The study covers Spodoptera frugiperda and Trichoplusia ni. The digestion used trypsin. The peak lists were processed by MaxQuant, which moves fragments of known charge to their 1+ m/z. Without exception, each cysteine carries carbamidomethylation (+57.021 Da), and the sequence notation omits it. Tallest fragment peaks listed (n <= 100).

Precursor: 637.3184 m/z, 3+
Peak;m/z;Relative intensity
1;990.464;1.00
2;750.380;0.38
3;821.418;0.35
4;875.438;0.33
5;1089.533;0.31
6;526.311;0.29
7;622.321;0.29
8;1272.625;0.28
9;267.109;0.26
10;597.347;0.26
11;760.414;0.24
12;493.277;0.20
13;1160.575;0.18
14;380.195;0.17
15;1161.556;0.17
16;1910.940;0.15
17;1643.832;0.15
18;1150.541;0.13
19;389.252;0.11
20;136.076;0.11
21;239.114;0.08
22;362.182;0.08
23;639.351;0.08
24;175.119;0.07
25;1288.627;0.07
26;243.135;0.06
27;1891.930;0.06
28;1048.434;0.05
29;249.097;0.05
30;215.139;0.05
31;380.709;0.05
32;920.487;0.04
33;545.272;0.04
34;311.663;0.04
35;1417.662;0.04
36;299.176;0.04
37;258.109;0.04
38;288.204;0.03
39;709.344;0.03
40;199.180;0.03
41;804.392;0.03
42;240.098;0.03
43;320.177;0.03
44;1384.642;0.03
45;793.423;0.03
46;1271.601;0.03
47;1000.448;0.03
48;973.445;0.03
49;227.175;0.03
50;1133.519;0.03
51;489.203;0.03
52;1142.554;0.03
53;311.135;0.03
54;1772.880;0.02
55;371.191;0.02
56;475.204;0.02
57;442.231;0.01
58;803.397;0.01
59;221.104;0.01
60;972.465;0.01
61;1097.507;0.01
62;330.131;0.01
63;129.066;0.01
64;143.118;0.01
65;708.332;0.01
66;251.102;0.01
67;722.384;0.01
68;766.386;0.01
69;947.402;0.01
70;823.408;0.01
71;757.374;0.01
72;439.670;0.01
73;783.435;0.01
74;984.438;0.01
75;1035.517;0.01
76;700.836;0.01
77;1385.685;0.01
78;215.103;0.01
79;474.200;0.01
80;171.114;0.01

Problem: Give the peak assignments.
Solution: y1 +R 175.12, y2 +I 288.20, y3 +T 389.25, y4 +H 526.31, y5 +A 597.35, y5²⁺ 299.18, y6 +Y 760.41, y6²⁺ 380.71, y7 +D 875.44, y8 +D 990.46, y9 +V 1089.53, y9²⁺ 545.27, y10 +A 1160.58, y11 +Q 1288.63, y12 +E 1417.66, y12²⁺ 709.34, y14 +IL 1643.83, y15 +E 1772.88, b2 +HE 267.11, b3 +I 380.20, b4 +L 493.28, b5 +E 622.32, b5²⁺ 311.66, b6 +Q 750.38, b7 +A 821.42, b8 +V 920.49, b9 +D 1035.52, b10 +D 1150.54, b12 +YA 1384.64, y8-H2O 972.47, y8-NH3 973.45, y10-H2O 1142.55, y11-NH3 1271.60, y13-NH3²⁺ 757.37, b2-H2O 249.10, b3-H2O 362.18, b7-NH3 804.39, b10-NH3 1133.52, a2 239.11, a6 722.38, a7 793.42, internal AV-CO 143.12, internal AV 171.11, internal IL-CO 199.18, internal VD 215.10, internal TI 215.14, internal IL 227.18, internal EQ-H2O 240.10, internal EI 243.14, internal EQ 258.11, internal VDD 330.13, internal LEQ 371.19, internal LEQA 442.23, Y immonium 136.08

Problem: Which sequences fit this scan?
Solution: HEILEQAVDDYAHTIR, 99%